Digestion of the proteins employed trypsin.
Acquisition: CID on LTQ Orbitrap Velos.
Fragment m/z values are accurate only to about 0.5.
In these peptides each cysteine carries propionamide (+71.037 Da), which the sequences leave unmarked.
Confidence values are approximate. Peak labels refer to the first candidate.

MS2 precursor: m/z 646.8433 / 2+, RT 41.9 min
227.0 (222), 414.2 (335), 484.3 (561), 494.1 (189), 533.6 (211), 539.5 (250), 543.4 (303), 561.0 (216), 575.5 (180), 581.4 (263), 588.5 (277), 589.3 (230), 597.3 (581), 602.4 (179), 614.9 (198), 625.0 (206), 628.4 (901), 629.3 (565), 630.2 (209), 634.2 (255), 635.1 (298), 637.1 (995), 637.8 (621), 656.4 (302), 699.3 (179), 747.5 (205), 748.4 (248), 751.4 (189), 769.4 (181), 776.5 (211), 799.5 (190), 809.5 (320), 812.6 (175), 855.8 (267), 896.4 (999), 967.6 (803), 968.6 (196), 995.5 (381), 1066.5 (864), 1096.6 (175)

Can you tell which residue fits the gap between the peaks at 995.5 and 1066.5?
Taking the difference yields 71.0, in agreement with alanine (A), residue mass 71.0.

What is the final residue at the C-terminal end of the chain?
Lysine (K)

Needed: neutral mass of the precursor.
1291.672 Da, found by subtracting 1.00728 from the m/z and multiplying the difference by 2.

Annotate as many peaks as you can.
494.1 y4, 809.5 y7, 896.4 y8, 995.5 y9, 1066.5 y10, 227.0 b2, 484.3 b5, 799.5 b8, 581.4 y5 or b6-H2O, 637.8 prec-H2O²⁺

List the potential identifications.
* LIAVSDLSEAM[+15.9949]K (99%)